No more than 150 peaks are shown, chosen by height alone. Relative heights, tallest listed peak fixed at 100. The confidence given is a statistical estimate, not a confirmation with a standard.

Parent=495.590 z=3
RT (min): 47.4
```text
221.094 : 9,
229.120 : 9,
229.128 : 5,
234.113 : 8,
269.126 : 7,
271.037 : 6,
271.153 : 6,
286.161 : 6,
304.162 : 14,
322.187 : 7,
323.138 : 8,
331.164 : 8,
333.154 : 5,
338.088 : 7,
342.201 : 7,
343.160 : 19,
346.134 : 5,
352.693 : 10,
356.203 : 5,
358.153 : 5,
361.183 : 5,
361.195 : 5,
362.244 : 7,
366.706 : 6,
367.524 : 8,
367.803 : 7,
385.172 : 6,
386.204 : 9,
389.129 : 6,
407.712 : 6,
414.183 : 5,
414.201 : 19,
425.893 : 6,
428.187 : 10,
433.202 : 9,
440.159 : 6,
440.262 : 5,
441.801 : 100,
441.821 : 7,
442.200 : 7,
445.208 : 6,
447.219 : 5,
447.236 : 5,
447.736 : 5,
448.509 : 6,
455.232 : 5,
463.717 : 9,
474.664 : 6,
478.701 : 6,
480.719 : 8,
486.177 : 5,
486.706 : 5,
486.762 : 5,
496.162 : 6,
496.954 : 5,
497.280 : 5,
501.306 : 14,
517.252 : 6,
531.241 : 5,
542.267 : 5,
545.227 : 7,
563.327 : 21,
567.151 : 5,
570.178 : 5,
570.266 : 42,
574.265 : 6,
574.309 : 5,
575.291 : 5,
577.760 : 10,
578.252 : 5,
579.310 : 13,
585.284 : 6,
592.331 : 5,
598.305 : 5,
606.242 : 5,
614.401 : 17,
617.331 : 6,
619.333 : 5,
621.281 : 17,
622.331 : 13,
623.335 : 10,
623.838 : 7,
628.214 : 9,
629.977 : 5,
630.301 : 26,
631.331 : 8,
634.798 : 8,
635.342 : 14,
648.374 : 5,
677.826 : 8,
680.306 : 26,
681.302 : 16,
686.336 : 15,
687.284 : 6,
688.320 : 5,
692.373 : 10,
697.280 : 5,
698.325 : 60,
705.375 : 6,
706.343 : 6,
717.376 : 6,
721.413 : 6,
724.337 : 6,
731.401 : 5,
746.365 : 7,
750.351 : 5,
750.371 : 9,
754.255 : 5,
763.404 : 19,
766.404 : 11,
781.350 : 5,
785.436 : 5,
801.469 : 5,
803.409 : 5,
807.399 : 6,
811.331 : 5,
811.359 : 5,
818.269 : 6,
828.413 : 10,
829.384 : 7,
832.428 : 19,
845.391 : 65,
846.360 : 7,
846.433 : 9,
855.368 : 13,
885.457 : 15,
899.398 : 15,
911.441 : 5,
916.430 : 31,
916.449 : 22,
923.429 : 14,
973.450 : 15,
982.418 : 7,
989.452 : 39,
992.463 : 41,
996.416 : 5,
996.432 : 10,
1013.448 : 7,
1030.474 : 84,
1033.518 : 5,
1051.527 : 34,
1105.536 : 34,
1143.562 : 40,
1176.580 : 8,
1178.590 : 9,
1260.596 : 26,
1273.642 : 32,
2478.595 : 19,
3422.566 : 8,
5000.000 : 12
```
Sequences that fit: {"LIDINAFQHEER": "98%"}
Modified residues: none
Calculated mass: 1483.7419 Da
Share of listed intensity explained: 27%
Bonds covered: 9 of 11
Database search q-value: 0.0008
Measured neutral mass: 1483.748 Da
Annotated peaks: y2 at 304.162 | y3 at 433.202 | y4 at 570.266 | y5 at 698.325 | y6 at 845.391 | y7 at 916.430 | y8 at 1030.474 | y9 at 1143.562 | y11(2+) at 686.336 | b3 at 342.201 | y5-H2O at 680.306 | y6-H2O(2+) at 414.201 | y7-NH3 at 899.398 | y8-NH3 at 1013.448 | y10-NH3(2+) at 621.281 | y11-NH3(2+) at 677.826 | int. NAF at 333.154 | int. DIN at 343.160

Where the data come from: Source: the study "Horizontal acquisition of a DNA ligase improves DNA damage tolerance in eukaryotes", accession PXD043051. The specimen is from Adineta vaga. Experimental condition: material: whole animal soluble protein extract. Digestion of the proteins employed trypsin. Acquisition instrument: timsTOF Pro.